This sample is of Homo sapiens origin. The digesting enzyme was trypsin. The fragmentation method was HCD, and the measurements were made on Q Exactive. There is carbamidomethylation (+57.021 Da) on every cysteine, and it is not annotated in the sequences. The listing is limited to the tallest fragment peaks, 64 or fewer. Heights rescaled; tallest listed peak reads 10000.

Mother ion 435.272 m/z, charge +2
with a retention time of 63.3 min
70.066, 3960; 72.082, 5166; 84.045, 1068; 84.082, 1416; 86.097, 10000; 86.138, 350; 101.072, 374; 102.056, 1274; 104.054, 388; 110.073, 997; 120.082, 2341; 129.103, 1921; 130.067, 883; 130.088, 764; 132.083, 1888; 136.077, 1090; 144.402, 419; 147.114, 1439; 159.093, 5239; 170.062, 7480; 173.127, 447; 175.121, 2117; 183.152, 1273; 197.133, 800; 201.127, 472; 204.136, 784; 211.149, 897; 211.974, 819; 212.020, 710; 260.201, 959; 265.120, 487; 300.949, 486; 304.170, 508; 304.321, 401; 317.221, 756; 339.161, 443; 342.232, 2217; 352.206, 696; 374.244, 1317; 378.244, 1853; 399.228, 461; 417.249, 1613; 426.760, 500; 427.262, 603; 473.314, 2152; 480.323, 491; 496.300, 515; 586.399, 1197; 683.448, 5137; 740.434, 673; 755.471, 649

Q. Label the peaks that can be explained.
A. 70.066 (P immonium), 72.082 (V immonium), 84.082 (K-NH3 immonium), 86.097 (L/I immonium), 129.103 (y1-H2O), 130.088 (y1-NH3), 147.114 (y1), 159.093 (W immonium), 204.136 (y2), 317.221 (y3), 342.232 (y7 2+), 374.244 (y4), 426.760 (precursor-NH3 2+), 473.314 (y5), 480.323 (int PIVGL), 496.300 (b4), 586.399 (y6), 683.448 (y7)

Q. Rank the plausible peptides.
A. WPIVGLGK 0.99

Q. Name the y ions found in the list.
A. y1, y2, y3, y4, y5, y6 and y7.

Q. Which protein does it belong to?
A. Transmembrane protein 245 (TMEM245, Q9H330), residues 425 to 432.

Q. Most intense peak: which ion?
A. m/z 86.097 is L/I immonium: the immonium ion of leucine or isoleucine.